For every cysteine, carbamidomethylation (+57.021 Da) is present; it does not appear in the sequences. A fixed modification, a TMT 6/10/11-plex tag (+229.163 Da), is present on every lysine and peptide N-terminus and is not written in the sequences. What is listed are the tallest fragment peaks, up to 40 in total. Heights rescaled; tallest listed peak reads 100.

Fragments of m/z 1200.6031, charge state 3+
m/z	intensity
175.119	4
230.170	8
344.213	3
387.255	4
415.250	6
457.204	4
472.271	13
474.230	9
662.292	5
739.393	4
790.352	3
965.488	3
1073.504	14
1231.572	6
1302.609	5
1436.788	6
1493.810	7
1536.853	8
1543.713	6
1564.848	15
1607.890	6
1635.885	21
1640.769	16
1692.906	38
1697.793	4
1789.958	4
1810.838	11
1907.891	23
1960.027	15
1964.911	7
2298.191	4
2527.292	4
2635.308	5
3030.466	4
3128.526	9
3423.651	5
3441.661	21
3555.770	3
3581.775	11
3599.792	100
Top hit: GGAGPP(+15.99)GPEGGKGAAGPP(+15.99)GPP(+15.99)GAAGTP(+15.99)GLQGMP(+15.99)GER (70%)
Precursor neutral mass: 3598.787 Da
Matched peaks: 175.119 y1 +R, 474.230 y4 +P(+15.99)GE, 662.292 y6 +GM, 790.352 y7 +Q, 1073.504 y10 +P(+15.99)GL, 1231.572 y12 +GT, 1302.609 y13 +A, 1543.713 y16 +P(+15.99)GA, 1640.769 y17 +P, 1697.793 y18 +G, 1810.838 y19 +P(+15.99), 1907.891 y20 +P, 1964.911 y21 +G, 2635.308 y27, 3128.526 y32, 344.213 b2 +GG, 415.250 b3 +A, 472.271 b4 +G, 739.393 b7 +PP(+15.99)G, 965.488 b9 +PE, 1436.788 b12 +GGK, 1493.810 b13 +G, 1564.848 b14 +A, 1635.885 b15 +A, 1692.906 b16 +G, 1789.958 b17 +P, 1960.027 b19 +P(+15.99)G, 2298.191 b23, 2527.292 b26 +AGT, 457.204 y4-NH3, 387.255 a3, 1536.853 a14, 1607.890 a15, 3599.792 precursor, 230.170 cleaved tag

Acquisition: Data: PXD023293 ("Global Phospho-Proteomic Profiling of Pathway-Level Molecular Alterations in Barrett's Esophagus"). The sample was sourced from Homo sapiens. Sample conditions: material: esophageal biopsy; multiplexed: Barrett's esophagus, paired adjacent normal and non-Barrett's control biopsies. For digestion, trypsin was used. These spectra were measured on Q Exactive HF-X. Where isotope peaks gave a fragment's charge, it was converted to its singly charged m/z.